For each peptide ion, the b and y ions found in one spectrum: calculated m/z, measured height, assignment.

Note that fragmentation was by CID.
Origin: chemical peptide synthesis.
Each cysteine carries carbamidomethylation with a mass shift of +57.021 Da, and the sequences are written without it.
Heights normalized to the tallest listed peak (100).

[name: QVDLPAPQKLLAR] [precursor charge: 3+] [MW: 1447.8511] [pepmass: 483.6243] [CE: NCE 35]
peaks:
175.1190 (1) <y1+>
180.1237 (1) <y3++>
228.1343 (2) <b2+>
236.6657 (1) <y4++>
246.1561 (1) <y2+>
300.7132 (1) <y5++>
343.1612 (1) <b3+>
359.2401 (2) <y3+>
364.7425 (1) <y6++>
413.2689 (13) <y7++>
448.7874 (2) <y8++>
456.2453 (1) <b4+>
472.3242 (6) <y4+>
489.2744 (1) <b9++>
497.3138 (100) <y9++>
545.8164 (1) <b10++>
553.8558 (5) <y10++>
600.4191 (1) <y5+>
602.3585 (1) <b11++>
611.3693 (25) <y11++>
624.3351 (1) <b6+>
637.8770 (1) <b12++>
660.9036 (1) <y12++>
721.3879 (1) <b7+>
728.4777 (1) <y6+>
825.5305 (1) <y7+>
849.4465 (1) <b8+>
896.5676 (1) <y8+>
993.6204 (1) <y9+>
//

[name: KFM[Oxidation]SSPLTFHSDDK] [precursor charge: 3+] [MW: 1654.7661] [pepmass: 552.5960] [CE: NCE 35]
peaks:
189.0870 (1) <y3++>
212.1067 (1) <b3++>
262.1397 (28) <y2+>
276.1707 (1) <b2+>
301.1324 (2) <y5++>
347.6651 (1) <b6++>
374.6667 (3) <y6++>
377.1667 (1) <y3+>
423.2061 (2) <b3+>
425.1905 (3) <y7++>
454.7310 (2) <b8++>
464.1987 (7) <y4+>
481.7325 (1) <y8++>
510.2381 (3) <b4+>
528.2651 (1) <b9++>
530.2589 (3) <y9++>
573.7749 (1) <y10++>
597.2701 (12) <b5+>
601.2576 (10) <y5+>
617.2910 (2) <y11++>
640.3106 (2) <b11++>
690.8087 (4) <y12++>
694.3229 (1) <b6+>
697.8241 (100) <b12++>
748.3260 (7) <y6+>
755.3376 (18) <b13++>
764.3428 (24) <y13++>
807.4069 (4) <b7+>
849.3737 (7) <y7+>
908.4546 (3) <b8+>
962.4578 (1) <y8+>
1055.5231 (3) <b9+>
1059.5105 (2) <y9+>
1146.5426 (1) <y10+>
1233.5746 (1) <y11+>
//

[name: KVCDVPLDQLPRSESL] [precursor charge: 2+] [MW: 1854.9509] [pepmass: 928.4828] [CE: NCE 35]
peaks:
348.1765 (1) <y3+>
388.2013 (2) <b3+>
435.2086 (1) <y4+>
465.2562 (1) <y8++>
503.2282 (13) <b4+>
528.2631 (1) <b9++>
591.3097 (2) <y5+>
602.2966 (22) <b5+>
627.8381 (1) <y11++>
688.3624 (32) <y6+>
699.3494 (1) <b6+>
711.3821 (4) <b12++>
754.8981 (1) <b13++>
801.4465 (9) <y7+>
812.4335 (4) <b7+>
814.9011 (3) <y14++>
819.4194 (11) <b14++>
862.9354 (6) <b15++>
864.4352 (3) <y15++>
927.4604 (1) <b8+>
929.5051 (1) <y8+>
1044.5320 (6) <y9+>
1055.5190 (4) <b9+>
1157.6161 (3) <y10+>
1168.6030 (14) <b10+>
1254.6688 (100) <y11+>
1265.6559 (1) <b11+>
1353.7373 (25) <y12+>
1421.7570 (1) <b12+>
1468.7642 (5) <y13+>
1628.7948 (6) <y14+>
1637.8315 (1) <b14+>
1727.8633 (1) <y15+>
//

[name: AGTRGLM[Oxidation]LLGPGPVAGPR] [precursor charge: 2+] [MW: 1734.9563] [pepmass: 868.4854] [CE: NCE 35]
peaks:
272.1717 (4) <y2+>
329.1932 (9) <y3+>
386.2146 (25) <b4+>
400.2303 (8) <y4+>
404.2272 (1) <y9++>
443.2361 (3) <b5+>
465.2655 (3) <b9++>
499.2987 (8) <y5+>
517.3113 (4) <y11++>
542.3026 (7) <b11++>
556.3202 (10) <b6+>
596.3515 (21) <y6+>
619.3397 (8) <b13++>
647.3710 (7) <y13++>
653.3729 (15) <y7+>
703.3556 (14) <b7+>
704.3925 (11) <b15++>
732.9032 (9) <b16++>
750.4257 (51) <y8+>
753.9323 (12) <y15++>
781.4296 (10) <b17++>
804.4561 (63) <y16++>
807.4471 (100) <y9+>
816.4396 (27) <b8+>
832.9669 (38) <y17++>
920.5312 (43) <y10+>
929.5237 (29) <b9+>
986.5452 (26) <b10+>
1033.6152 (38) <y11+>
1083.5979 (8) <b11+>
1140.6194 (15) <b12+>
1180.6506 (14) <y12+>
1237.6721 (3) <b13+>
1293.7347 (8) <y13+>
1336.7406 (19) <b14+>
1350.7562 (30) <y14+>
1407.7777 (16) <b15+>
1464.7992 (11) <b16+>
1506.8573 (2) <y15+>
1561.8519 (14) <b17+>
1607.9050 (1) <y16+>
//

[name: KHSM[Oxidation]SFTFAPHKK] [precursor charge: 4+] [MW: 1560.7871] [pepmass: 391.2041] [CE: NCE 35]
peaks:
118.4026 (1) <b3+++>
138.0938 (1) <y3+++>
138.1075 (1) <y2++>
147.1128 (5) <y1+>
167.4144 (1) <b4+++>
170.4447 (1) <y4+++>
177.1002 (1) <b3++>
194.1237 (1) <y5+++>
196.4250 (4) <b5+++>
206.6370 (1) <y3++>
243.1465 (1) <y6+++>
245.4479 (1) <b6+++>
250.6179 (5) <b4++>
255.1634 (28) <y4++>
266.1612 (7) <b2+>
275.2078 (3) <y2+>
276.8291 (11) <y7+++>
279.1304 (1) <b7+++>
290.6819 (8) <y5++>
294.1339 (2) <b5++>
325.8519 (5) <y8+++>
328.1532 (3) <b8+++>
351.8323 (2) <b9+++>
364.2161 (28) <y6++>
367.6682 (9) <b6++>
384.1832 (3) <b10+++>
403.8744 (6) <y10+++>
412.2667 (7) <y3+>
414.7400 (100) <y7++>
418.1920 (14) <b7++>
432.8850 (18) <y11+++>
472.5678 (22) <b12+++>
478.5713 (29) <y12+++>
488.2742 (16) <y8++>
491.7262 (36) <b8++>
500.2286 (3) <b4+>
509.3195 (45) <y4+>
527.2448 (20) <b9++>
531.7902 (34) <y9++>
575.7711 (1) <b10++>
580.3566 (12) <y5+>
587.2606 (1) <b5+>
605.3079 (2) <y10++>
644.3006 (2) <b11++>
648.8239 (1) <y11++>
708.3481 (1) <b12++>
717.3533 (2) <y12++>
727.4250 (2) <y6+>
734.3290 (1) <b6+>
828.4727 (1) <y7+>
835.3767 (1) <b7+>
982.4451 (1) <b8+>
1053.4822 (1) <b9+>
//

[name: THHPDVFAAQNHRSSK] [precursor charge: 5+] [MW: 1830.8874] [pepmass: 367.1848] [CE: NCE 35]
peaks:
120.0606 (16) <b2++>
126.0624 (1) <b3+++>
147.1128 (3) <y1+>
158.4134 (1) <b4+++>
161.0921 (1) <y3++>
188.5900 (2) <b3++>
205.4505 (2) <y5+++>
229.7785 (3) <b6+++>
234.1448 (2) <y2+>
237.1164 (1) <b4++>
239.1139 (23) <b2+>
239.1426 (23) <y4++>
243.4648 (5) <y6+++>
286.1510 (7) <y7+++>
294.6299 (30) <b5++>
302.4803 (4) <b8+++>
307.6721 (16) <y5++>
309.8300 (30) <y8+++>
321.1768 (8) <y3+>
326.1594 (5) <b9+++>
333.5091 (13) <y9+++>
344.1641 (33) <b6++>
364.6935 (1) <y6++>
376.1728 (48) <b3+>
382.5319 (16) <y10+++>
415.5547 (15) <y11+++>
417.6983 (71) <b7++>
428.7228 (81) <y7++>
452.5462 (4) <b12+++>
453.2169 (100) <b8++>
464.2414 (61) <y8++>
473.2256 (3) <b4+>
477.2780 (4) <y4+>
486.2479 (22) <y13+++>
488.7354 (29) <b9++>
499.7599 (52) <y9++>
504.5799 (1) <b13+++>
531.9342 (3) <y14+++>
533.5906 (2) <b14+++>
552.7647 (2) <b10++>
573.2941 (26) <y10++>
588.2525 (3) <b5+>
609.7861 (1) <b11++>
614.3369 (3) <y5+>
678.3156 (1) <b12++>
680.3419 (1) <y12++>
687.3209 (5) <b6+>
728.3798 (1) <y6+>
834.3893 (3) <b7+>
905.4265 (1) <b8+>
//

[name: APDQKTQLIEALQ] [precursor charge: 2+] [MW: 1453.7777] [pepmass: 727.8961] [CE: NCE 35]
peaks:
260.1605 (12) <y2+>
284.1241 (3) <b3+>
331.1976 (5) <y3+>
385.1956 (1) <b7++>
412.1827 (3) <b4+>
441.7376 (1) <b8++>
460.2402 (25) <y4+>
498.2797 (5) <b9++>
522.3084 (1) <y9++>
540.2776 (15) <b5+>
562.8010 (11) <b10++>
573.3243 (10) <y5+>
586.3377 (3) <y10++>
598.3195 (89) <b11++>
641.3253 (45) <b6+>
654.8615 (100) <b12++>
686.4083 (7) <y6+>
692.3776 (5) <y12++>
769.3839 (13) <b7+>
814.4669 (4) <y7+>
882.4680 (23) <b8+>
915.5146 (5) <y8+>
995.5520 (82) <b9+>
1043.6095 (5) <y9+>
1124.5946 (26) <b10+>
1171.6681 (5) <y10+>
1195.6317 (32) <b11+>
1286.6951 (2) <y11+>
1308.7158 (32) <b12+>
//

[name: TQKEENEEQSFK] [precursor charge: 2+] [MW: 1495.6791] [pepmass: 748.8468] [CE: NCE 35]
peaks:
230.1135 (7) <b2+>
294.1812 (5) <y2+>
358.2085 (6) <b3+>
381.2133 (7) <y3+>
430.1932 (3) <b7++>
441.2036 (1) <y7++>
487.2511 (17) <b4+>
509.2718 (8) <y4+>
558.7438 (1) <b9++>
602.2598 (8) <b10++>
616.2937 (11) <b5+>
634.2937 (100) <y10++>
638.3144 (22) <y5+>
675.7941 (6) <b11++>
698.3230 (4) <y11++>
730.3366 (93) <b6+>
767.3570 (16) <y6+>
859.3792 (5) <b7+>
881.4000 (19) <y7+>
988.4218 (5) <b8+>
1010.4425 (31) <y8+>
1116.4803 (4) <b9+>
1139.4851 (48) <y9+>
1203.5125 (3) <b10+>
1267.5801 (29) <y10+>
1350.5808 (8) <b11+>
//